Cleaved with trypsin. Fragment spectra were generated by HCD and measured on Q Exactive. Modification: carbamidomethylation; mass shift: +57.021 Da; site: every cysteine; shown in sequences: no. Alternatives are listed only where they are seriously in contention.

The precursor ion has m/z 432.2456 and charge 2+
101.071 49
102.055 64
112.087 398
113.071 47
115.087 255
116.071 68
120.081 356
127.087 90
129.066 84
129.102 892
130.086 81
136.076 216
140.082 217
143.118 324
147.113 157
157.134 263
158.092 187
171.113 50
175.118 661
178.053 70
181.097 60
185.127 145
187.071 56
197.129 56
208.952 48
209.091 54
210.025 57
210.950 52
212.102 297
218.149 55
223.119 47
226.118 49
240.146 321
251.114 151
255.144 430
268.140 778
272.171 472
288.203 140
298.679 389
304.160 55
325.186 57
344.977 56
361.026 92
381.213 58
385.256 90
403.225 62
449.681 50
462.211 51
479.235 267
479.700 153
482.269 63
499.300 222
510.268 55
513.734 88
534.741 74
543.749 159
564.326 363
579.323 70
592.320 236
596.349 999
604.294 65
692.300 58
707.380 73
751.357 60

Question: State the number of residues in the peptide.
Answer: A total of 7 residues.

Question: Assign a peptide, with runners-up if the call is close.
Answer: (-17.03)-QRPNLPR
Match probability: 99%
Lower-ranked matches: none found

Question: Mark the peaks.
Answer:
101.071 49 Q immonium
102.055 64 ?
112.087 398 R-NH3 immonium
113.071 47 ?
115.087 255 ?
116.071 68 ?
120.081 356 ?
127.087 90 ?
129.066 84 ?
129.102 892 ?
130.086 81 ?
136.076 216 ?
140.082 217 ?
143.118 324 ?
147.113 157 ?
157.134 263 ?
158.092 187 y1-NH3
171.113 50 ?
175.118 661 y1
178.053 70 ?
181.097 60 ?
185.127 145 ?
187.071 56 ?
197.129 56 ?
208.952 48 ?
209.091 54 ?
210.025 57 ?
210.950 52 ?
212.102 297 PN internal
218.149 55 ?
223.119 47 ?
226.118 49 ?
240.146 321 a2
251.114 151 b2-NH3
255.144 430 y2-NH3
268.140 778 b2
272.171 472 y2
288.203 140 ?
298.679 389 y5++
304.160 55 ?
325.186 57 PNL internal
344.977 56 ?
361.026 92 ?
381.213 58 ?
385.256 90 y3
403.225 62 ?
449.681 50 ?
462.211 51 b4-NH3
479.235 267 b4
479.700 153 ?
482.269 63 y4-NH3
499.300 222 y4
510.268 55 ?
513.734 88 ?
534.741 74 ?
543.749 159 ?
564.326 363 a5
579.323 70 y5-NH3
592.320 236 b5
596.349 999 y5
604.294 65 ?
692.300 58 ?
707.380 73 ?
751.357 60 ?

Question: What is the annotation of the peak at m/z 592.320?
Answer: The peak at m/z 592.320 is b5: the first 5 residues (QRPNL), charge 1+.